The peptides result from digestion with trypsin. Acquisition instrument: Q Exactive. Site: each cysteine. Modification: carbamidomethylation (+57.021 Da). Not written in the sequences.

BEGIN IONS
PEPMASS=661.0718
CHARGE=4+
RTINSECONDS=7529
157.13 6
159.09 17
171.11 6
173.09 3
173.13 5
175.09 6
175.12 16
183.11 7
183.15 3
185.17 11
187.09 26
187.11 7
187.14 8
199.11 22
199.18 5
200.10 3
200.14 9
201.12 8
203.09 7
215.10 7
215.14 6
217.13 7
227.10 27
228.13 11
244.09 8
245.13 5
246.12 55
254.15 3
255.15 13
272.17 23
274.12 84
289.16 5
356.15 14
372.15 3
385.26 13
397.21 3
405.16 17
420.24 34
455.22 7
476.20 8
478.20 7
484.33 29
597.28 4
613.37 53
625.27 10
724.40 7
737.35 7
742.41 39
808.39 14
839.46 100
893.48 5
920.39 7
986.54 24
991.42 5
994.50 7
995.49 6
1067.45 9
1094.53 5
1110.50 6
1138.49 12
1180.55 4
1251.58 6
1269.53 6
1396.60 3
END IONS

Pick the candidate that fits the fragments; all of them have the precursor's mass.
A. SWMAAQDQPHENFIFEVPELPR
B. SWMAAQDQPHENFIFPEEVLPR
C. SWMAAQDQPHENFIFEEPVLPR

Best fit: B

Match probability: 99%
Peaks accounted for: 175.12 y1; 272.17 y2; 385.26 y3; 484.33 y4; 613.37 y5; 742.41 y6; 839.46 y7; 420.24 y7++; 986.54 y8; 274.12 b2; 405.16 b3; 476.20 b4; 255.15 y2-NH3; 724.40 y6-H2O; 246.12 a2; 175.09 internal MA-CO; 199.11 internal PE-CO; 200.10 internal AQ; 203.09 internal MA; 217.13 internal FP-CO; 227.10 internal PE; 244.09 internal QD; 245.13 internal FP; 356.15 internal PEE; 372.15 internal QDQ; 455.22 internal PEEV; 478.20 internal DQPH; 625.27 internal PHENF; 159.09 immonium W